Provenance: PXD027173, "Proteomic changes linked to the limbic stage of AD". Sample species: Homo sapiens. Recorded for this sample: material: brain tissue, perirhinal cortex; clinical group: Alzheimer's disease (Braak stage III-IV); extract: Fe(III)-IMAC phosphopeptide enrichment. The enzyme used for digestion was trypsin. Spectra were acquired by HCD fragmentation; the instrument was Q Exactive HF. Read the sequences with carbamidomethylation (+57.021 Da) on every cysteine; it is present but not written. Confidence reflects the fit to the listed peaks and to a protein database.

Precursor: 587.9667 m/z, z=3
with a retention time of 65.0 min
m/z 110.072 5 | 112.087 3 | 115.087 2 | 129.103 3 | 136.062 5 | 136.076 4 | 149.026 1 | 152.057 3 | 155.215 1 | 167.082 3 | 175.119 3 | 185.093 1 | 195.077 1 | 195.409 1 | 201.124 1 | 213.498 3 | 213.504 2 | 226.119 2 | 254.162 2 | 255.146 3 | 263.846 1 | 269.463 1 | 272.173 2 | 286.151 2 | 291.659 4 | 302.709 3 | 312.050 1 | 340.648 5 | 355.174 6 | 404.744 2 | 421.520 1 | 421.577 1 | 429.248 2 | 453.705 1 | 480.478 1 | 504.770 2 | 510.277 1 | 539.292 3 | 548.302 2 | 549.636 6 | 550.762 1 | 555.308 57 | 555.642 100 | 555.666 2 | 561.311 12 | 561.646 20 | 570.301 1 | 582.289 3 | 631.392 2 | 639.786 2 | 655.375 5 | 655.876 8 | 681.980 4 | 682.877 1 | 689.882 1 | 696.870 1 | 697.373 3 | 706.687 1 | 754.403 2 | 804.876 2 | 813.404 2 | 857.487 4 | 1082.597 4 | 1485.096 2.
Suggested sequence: RES[Phospho]ARPQPEFVLPR, probability 0.99
Formula: C74H121N24O24P | Theoretical neutral mass: 1760.8723 Da | Precursor error: +3.4 ppm | Explained intensity: 64% | Cleavages seen: 8 of 13 | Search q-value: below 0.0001 | Protein: Caytaxin (ATCAY, Q86WG3) | Neutral mass: 1760.878 Da
Explained peaks: 555.642 is prec-H3PO4^3+ isotope, 555.308 is prec-H3PO4^3+, 655.876 is y11^2+ isotope, 355.174 is b3-H3PO4, 655.375 is y11^2+, 340.648 is b5^2+, 291.659 is b5-H3PO4^2+, 1082.597 is y9, 857.487 is y7, 175.119 is y1, 582.289 is prec-NH3^3+, 255.146 is y2-NH3, 112.087 is Imm-R-NH3, 631.392 is y5, 754.403 is y13-H3PO4^2+, 429.248 is y7^2+, 254.162 is y2-H2O, 286.151 is b2, 272.173 is y2, 639.786 is b10^2+, 696.870 is b12-H3PO4^2+, 689.882 is y12-H3PO4^2+